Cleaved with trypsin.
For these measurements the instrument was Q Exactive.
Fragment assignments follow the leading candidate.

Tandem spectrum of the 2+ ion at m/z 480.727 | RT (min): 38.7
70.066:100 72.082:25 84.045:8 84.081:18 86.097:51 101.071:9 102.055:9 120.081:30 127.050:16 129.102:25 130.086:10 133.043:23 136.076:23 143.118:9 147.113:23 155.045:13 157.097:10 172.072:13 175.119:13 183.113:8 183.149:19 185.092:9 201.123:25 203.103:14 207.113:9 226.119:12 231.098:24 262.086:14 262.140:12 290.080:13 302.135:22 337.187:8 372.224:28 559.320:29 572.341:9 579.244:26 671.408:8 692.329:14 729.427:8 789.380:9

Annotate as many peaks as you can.
70.066 P immonium
84.045 E-H2O immonium
84.081 K-NH3 immonium
86.097 L/I immonium
102.055 E immonium
129.102 y1-H2O
130.086 y1-NH3
147.113 y1
155.045 b2-NH3
172.072 b2
262.140 y2
579.244 y5
692.329 y6
789.380 y7

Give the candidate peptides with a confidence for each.
GNPLGMEDK [almost certain, 99%]

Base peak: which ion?
m/z 70.066 is identified as P immonium, representing the immonium ion of proline.

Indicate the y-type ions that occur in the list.
y1, y2, y5, y6 and y7.